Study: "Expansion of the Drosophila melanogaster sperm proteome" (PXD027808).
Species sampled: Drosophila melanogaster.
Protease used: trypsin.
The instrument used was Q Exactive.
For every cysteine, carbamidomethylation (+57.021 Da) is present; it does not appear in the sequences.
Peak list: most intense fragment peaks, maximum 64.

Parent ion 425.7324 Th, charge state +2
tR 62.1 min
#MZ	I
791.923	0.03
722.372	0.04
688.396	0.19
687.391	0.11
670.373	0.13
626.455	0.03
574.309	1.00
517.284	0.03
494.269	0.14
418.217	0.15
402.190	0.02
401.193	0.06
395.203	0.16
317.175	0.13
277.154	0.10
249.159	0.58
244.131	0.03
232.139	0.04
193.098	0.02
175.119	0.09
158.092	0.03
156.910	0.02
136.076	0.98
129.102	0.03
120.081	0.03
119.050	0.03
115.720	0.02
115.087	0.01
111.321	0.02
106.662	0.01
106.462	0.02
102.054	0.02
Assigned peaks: 136.076 Imm-Y, 158.092 y1-17, 175.119 y1, 232.139 y2, 249.159 a2, 277.154 b2, 401.193 y3-17, 418.217 y3, 517.284 y4, 574.309 y5, 670.373 y6-17, 687.391 y6
Likeliest peptide: YLGVWGR (high, 99%)
PTMs: none; Elemental formula: C41H59N11O9; Matched intensity: 77%; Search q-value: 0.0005; Measured neutral mass: 849.450 Da; Residues whose order the peaks leave open: none